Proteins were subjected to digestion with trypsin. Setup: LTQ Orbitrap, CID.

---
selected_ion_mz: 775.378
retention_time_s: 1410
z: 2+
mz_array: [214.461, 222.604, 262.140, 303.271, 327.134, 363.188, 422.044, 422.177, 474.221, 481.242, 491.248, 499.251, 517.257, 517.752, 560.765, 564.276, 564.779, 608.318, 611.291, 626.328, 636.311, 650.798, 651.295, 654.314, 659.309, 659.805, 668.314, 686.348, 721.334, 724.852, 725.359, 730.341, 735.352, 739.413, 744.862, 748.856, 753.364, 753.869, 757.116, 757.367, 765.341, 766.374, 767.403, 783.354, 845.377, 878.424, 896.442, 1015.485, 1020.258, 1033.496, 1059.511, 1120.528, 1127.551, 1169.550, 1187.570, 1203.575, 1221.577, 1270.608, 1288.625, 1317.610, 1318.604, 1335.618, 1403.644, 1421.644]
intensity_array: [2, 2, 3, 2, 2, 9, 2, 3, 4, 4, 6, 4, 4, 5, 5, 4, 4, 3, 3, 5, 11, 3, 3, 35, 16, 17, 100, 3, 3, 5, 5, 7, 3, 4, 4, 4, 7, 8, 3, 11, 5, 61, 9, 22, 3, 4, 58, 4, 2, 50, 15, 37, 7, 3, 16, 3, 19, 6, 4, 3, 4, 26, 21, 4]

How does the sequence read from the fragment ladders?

At charge 2+, a precursor m/z of 775.378 gives a neutral mass of 1548.741 Da.

The y series is read from the C-terminus and starts from water plus a proton (19.018):
y2 262.140: +243.122 = a gap that may be D + K, or R + S (this step gives no order)
y3 363.188: +101.048 = T
y4 491.248: +128.060 = Q
y6 783.354: +292.106 = a gap that may be E + Y (this step gives no order)
y8 1033.496: +250.142 = a gap that may be H + L/I (this step gives no order)
y9 1120.528: +87.032 = S
y10 1221.577: +101.049 = T
y11 1335.618: +114.041 = N
Subtracting the last y ion from MH+: 214.13 = a gap that may be L/I + T (this step gives no order)

b fragments, read from the N-terminus, starting with one proton (1.007):
b? 517.257: +516.250 = a stretch that the mass alone does not identify
b? 654.314: +137.057 = H
b? 767.403: +113.089 = L/I
b? 896.442: +129.039 = E
b? 1059.511: +163.069 = Y
b? 1187.570: +128.059 = Q
b? 1288.625: +101.055 = T
b? 1403.644: +115.019 = D
Taking water and the last b ion from MH+ leaves 128.09 = K

Reading, N- to C-terminus: [214.13]NTSHLEYQTDK (unresolved stretches are given as masses). Mass does not tell L from I, so L stands for either.

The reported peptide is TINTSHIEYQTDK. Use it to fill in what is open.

214.13 Da is TI, whose residues add up to 214.132.
Total: 1548.742 Da calculated, 1548.741 Da from the precursor.

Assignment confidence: 99%
Interpreted peaks:
668.314: y11 2+
766.374: p-H2O 2+
896.442: b8
1033.496: y8
1120.528: y9
654.314: b6
1335.618: y11
783.354: y6
1403.644: b12
1221.577: y10
659.805: y11-NH3 2+
1187.570: b10
659.309: y11-H2O 2+
1059.511: b9
636.311: b6-H2O
767.403: b7
363.188: y3
491.248: y4
1270.608: b11-H2O
560.765: y9 2+
765.341: y6-H2O
626.328: a6
725.359: y12 2+ iso1
724.852: y12 2+
517.257: b5
1288.625: b11
1318.604: y11-NH3
499.251: b5-H2O
739.413: a7
474.221: y4-NH3
1015.485: y8-H2O
1169.550: b10-H2O
1317.610: y11-H2O
1203.575: y10-H2O
611.291: y10 2+
262.140: y2